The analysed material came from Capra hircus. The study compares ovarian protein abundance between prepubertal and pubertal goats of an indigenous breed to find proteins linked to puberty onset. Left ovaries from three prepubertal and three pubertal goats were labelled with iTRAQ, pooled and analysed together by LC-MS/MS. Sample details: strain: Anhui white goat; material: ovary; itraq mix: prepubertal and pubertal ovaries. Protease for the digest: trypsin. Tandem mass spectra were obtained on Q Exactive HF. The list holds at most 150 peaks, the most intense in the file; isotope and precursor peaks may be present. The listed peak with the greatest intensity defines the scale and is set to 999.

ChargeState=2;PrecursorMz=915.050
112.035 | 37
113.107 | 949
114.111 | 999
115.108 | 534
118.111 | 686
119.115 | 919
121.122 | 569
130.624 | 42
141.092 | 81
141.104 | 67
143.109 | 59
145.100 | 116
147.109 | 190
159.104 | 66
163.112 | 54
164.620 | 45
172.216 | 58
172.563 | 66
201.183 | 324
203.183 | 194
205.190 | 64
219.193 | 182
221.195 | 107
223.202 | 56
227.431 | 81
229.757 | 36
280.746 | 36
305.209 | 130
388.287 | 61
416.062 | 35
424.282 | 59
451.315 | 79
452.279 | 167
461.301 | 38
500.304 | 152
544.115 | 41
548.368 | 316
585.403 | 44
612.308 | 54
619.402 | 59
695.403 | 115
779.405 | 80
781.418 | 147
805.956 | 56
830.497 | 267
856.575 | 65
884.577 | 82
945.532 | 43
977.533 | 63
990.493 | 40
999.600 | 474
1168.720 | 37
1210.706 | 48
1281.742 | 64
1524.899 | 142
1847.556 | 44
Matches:
- (itraq8)-FK(itraq8)DPNAPK(itraq8) - 99%
Chemical formula: C63[13C]21H137N20[15N]3O21
Theoretical neutral mass: 1828.0975 Da
Share of listed intensity explained: 68%
Backbone bonds with an ion: 6 of 7
Measured neutral mass: 1828.085 Da
Order taken from the database: P4-N5
Fragment assignments: 451.315: y1, 548.368: y2, 619.402: y3, 830.497: y5, 945.532: y6, 452.279: b1, 884.577: b2, 999.600: b3, 1210.706: b5, 1281.742: b6, 424.282: a1, 856.575: a2, 305.209: whole tag, 113.107: tag reporter, 114.111: tag reporter, 115.108: tag reporter, 118.111: tag reporter, 119.115: tag reporter, 121.122: tag reporter